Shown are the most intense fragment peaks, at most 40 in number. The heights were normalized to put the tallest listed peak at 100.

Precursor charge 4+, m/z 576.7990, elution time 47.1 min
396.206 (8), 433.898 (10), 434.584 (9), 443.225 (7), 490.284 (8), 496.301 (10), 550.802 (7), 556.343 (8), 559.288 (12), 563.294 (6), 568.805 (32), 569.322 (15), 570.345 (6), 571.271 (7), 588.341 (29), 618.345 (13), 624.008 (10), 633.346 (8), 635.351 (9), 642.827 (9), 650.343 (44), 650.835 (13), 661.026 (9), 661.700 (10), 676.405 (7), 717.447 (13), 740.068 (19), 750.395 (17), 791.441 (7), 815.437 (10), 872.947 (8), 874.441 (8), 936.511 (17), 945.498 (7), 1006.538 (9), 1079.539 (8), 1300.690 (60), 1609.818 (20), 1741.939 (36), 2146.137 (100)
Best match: SAFEKLESIYGSFEKPSEKK (high, 90%)
Mods: none
Monoisotopic mass: 2303.1685 Da
Cleavages seen: 8 of 19
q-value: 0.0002
Residues whose order the peaks leave open: S1-A2, F3-E4, L6-E7, S8-I9, G11-K15, P16-K19
Annotated peaks:
396.206 8 ?
433.898 10 y11+++
434.584 9 ?
443.225 7 ?
490.284 8 ?
496.301 10 ?
550.802 7 ?
556.343 8 ?
559.288 12 ?
563.294 6 b5+
568.805 32 y10++
569.322 15 ?
570.345 6 ?
571.271 7 ?
588.341 29 y5+
618.345 13 ?
624.008 10 y16+++
633.346 8 ?
635.351 9 ?
642.827 9 ?
650.343 44 y11++
650.835 13 ?
661.026 9 ?
661.700 10 ?
676.405 7 ?
717.447 13 ?
740.068 19 ?
750.395 17 y13++
791.441 7 ?
815.437 10 ?
872.947 8 ?
874.441 8 b8-H2O+
936.511 17 ?
945.498 7 ?
1006.538 9 ?
1079.539 8 b19++
1300.690 60 ?
1609.818 20 ?
1741.939 36 y15+
2146.137 100 y18+

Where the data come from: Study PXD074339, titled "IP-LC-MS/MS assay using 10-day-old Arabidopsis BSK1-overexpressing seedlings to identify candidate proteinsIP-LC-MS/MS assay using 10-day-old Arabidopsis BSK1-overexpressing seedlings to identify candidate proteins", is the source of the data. Sample origin: Arabidopsis thaliana. Recorded for this sample: material: seedlings; time: 10 days; extract: anti-GFP immunoprecipitation. Enzymatic digestion was performed using trypsin. How were the spectra acquired? On timsTOF Pro, using CID.